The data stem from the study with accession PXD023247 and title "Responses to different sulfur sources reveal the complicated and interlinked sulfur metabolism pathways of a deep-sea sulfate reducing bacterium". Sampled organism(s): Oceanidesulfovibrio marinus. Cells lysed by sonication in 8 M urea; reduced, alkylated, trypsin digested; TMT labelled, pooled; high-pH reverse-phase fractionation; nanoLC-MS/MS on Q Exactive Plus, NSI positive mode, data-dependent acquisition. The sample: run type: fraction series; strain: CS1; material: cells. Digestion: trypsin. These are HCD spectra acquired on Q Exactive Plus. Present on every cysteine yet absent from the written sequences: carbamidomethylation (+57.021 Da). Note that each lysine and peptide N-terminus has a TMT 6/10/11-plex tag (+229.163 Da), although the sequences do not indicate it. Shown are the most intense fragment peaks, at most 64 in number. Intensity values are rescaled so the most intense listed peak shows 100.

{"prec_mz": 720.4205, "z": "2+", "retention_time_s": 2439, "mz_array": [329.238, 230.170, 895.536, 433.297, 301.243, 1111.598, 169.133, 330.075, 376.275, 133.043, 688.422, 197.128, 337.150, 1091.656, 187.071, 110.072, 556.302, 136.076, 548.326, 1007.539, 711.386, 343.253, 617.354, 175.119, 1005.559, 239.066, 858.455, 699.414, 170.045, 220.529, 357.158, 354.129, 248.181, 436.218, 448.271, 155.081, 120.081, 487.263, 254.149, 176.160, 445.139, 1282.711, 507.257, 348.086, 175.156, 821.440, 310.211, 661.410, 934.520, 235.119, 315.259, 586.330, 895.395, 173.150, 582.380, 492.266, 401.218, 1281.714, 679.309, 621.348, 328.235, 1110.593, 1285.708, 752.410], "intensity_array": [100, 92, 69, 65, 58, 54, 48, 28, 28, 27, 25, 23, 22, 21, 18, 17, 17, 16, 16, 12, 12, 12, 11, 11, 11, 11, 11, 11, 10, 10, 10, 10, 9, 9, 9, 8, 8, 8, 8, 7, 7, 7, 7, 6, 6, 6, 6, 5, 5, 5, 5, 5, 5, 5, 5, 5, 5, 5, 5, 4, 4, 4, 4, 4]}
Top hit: VPGVFYN[Deamidated]GK (confidence 99%)
Modifications: deamidation on N7
Molecular formula: C63[13C]8H108N12[15N]2O17
Mass error: +2.7 ppm
Intensity explained: 47%
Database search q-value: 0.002
From protein: Large ribosomal subunit protein bL25 (rplY, A0A6P1ZMI1)
Position in protein: 30-38
Taxon: Oceanidesulfovibrio marinus
Neutral mass: 1438.826 Da
Residues the ladder does not order: P2-V4
Fragment annotation: [(376.275, "y1"), (433.297, "y2"), (548.326, "y3"), (711.386, "y4"), (858.455, "y5"), (1111.598, "y8"), (556.302, "y8^2"), (329.238, "b1"), (582.380, "b4"), (1007.539, "b7"), (301.243, "a1"), (254.149, "internal-PGV"), (401.218, "internal-PGVF"), (679.309, "internal-PGVFYN[Deamidated]"), (120.081, "immonium F"), (136.076, "immonium Y"), (230.170, "tag ion")]